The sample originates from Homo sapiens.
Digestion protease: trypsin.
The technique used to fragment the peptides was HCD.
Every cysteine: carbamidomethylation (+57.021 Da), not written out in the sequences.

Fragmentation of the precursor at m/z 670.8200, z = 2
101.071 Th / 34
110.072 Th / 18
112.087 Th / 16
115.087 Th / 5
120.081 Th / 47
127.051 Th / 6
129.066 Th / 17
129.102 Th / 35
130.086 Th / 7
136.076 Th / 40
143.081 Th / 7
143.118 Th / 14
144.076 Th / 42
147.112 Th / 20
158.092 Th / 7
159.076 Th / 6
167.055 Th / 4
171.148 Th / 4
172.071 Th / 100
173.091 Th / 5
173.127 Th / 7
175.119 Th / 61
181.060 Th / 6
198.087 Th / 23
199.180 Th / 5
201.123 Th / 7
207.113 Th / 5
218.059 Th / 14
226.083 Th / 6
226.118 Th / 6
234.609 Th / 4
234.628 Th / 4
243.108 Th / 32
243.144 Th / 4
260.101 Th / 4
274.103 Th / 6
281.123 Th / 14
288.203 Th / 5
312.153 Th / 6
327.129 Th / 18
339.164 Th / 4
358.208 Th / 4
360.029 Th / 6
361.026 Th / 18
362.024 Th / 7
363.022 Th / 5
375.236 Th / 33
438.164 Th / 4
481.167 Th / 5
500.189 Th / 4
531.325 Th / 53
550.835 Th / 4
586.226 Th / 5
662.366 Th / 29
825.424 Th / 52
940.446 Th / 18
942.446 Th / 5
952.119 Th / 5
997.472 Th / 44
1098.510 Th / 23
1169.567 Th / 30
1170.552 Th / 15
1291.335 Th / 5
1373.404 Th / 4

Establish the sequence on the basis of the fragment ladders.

Precursor m/z = 670.8200, charge = 2+, neutral mass = 1339.625 Da.

y ladder, read from the C-terminal end, beginning with water plus a proton (19.018):
y1 175.119: +156.101 = R
y2 288.203: +113.084 = L/I
y3 375.236: +87.033 = S
y 531.325: +156.089 = possibly R, or G + V (order not shown)
y 662.366: +131.041 = M
y 825.424: +163.058 = Y
y 940.446: +115.022 = D
y 997.472: +57.026 = G
y 1098.510: +101.038 = T
y 1169.567: +71.057 = A
Last y ion to whole peptide (MH+): 171.07 = possibly G + N (order not shown)

b series (read from the N-terminus; start 1.007, a proton):
b 172.071: +171.064 = possibly G + N (order not shown)
b 243.108: +71.037 = A

Result: {171.064}ATGDYM{156.089}SLR, incomplete where a mass is shown. Leu and Ile weigh the same, so both are written L.

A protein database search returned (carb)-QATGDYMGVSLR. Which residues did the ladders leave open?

171.064 Da is (carb)-Q, whose residues add up to 171.064.
156.089 Da is GV, whose residues add up to 156.090.
Calculated mass 1339.619 Da; observed 1339.625 Da.

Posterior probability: 99%
Assigned peaks: 175.12 -> y1, 288.20 -> y2, 375.24 -> y3, 531.33 -> y5, 662.37 -> y6, 825.42 -> y7, 940.45 -> y8, 997.47 -> y9, 1098.51 -> y10, 1169.57 -> y11, 172.07 -> b1, 243.11 -> b2, 158.09 -> y1-NH3, 358.21 -> y3-NH3, 226.08 -> b2-NH3, 327.13 -> b3-NH3, 144.08 -> a1, 159.08 -> internal-TG, 173.09 -> internal-AT, 173.13 -> internal-SL-CO, 201.12 -> internal-SL, 274.10 -> internal-TGD, 101.07 -> immonium Q, 112.09 -> immonium R-NH3, 136.08 -> immonium Y